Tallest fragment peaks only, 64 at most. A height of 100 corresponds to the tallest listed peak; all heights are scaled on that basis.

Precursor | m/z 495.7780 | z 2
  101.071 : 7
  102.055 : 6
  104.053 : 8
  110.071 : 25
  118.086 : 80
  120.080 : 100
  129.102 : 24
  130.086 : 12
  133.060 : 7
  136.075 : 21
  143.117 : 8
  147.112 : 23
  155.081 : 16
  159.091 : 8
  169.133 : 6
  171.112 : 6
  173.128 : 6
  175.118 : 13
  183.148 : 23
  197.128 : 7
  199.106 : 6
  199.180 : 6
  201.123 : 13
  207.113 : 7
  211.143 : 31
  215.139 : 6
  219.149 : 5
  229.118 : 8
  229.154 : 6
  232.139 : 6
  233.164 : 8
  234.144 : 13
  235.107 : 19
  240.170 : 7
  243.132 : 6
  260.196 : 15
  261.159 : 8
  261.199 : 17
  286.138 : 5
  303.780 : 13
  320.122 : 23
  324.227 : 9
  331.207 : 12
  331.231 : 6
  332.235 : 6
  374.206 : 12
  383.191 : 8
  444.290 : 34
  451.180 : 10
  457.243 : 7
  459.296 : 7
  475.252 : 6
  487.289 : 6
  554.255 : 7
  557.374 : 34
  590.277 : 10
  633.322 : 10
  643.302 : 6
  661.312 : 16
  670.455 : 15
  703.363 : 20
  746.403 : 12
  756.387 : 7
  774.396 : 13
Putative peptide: LPIYTDAVV
Assignment confidence: almost certain
Bond coverage: 6 of 8; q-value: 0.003; From protein: Myosin heavy chain, striated muscle-like isoform X1 (LOC116299520, A0A6P8IE54); Termini: one end was not made by the enzyme; Order taken from the database: L1-P2, T5-D6
Peak assignments:
118.086 y1
136.075 imm Y
183.148 a2
211.143 b2
286.138 internal DAV
324.227 b3
374.206 internal PIY
451.180 internal YTDA
459.296 a4
475.252 internal PIYT
487.289 b4
590.277 internal PIYTD
661.312 internal PIYTDA
703.363 b6
746.403 a7
756.387 b7-H2O
774.396 b7

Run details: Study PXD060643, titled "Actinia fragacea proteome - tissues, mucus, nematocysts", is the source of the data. Sampled organism(s): Actinia fragacea. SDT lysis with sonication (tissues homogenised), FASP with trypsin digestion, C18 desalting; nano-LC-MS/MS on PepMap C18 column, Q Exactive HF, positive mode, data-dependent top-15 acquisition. Sample conditions: extract: SDT buffer protein extract, trypsin digest. Digestion enzyme: trypsin. Setup: Q Exactive HF, HCD.